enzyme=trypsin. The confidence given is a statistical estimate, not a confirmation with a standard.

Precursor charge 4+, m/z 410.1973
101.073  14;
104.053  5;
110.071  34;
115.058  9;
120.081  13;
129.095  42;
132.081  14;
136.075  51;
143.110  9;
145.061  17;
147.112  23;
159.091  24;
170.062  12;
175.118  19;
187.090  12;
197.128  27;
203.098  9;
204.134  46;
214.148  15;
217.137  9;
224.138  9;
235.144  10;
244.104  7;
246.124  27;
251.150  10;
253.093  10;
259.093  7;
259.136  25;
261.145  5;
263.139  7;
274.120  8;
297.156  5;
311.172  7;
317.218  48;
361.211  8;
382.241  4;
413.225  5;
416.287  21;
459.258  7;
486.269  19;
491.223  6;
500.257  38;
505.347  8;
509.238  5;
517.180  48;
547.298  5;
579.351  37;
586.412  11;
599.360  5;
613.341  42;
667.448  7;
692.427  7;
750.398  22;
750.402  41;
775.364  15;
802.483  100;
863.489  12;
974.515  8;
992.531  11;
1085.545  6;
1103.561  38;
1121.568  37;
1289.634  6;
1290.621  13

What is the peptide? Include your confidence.
DGASWEEIHLSTHR [0.99]

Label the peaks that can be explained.
175.12 = y1 | 413.23 = y3 | 500.26 = y4 | 613.34 = y5 | 750.40 = y6 | 863.49 = y7 | 992.53 = y8 | 1121.57 = y9 | 974.52 = y8-H2O | 1103.56 = y9-H2O | 1289.63 = y10-H2O | 1290.62 = y10-NH3 | 145.06 = a2 | 509.24 = EEIH internal | 110.07 = imm H | 159.09 = imm W

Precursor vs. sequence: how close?
The mass error is +0.4 ppm, as the calculated m/z is 410.1971.

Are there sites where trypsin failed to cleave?
No.

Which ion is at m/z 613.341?
The ion y5 gives the peak at m/z 613.341; it corresponds to the last 5 residues (LSTHR), charge 1+.

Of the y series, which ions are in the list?
y1, y3, y4, y5, y6, y7, y8 and y9.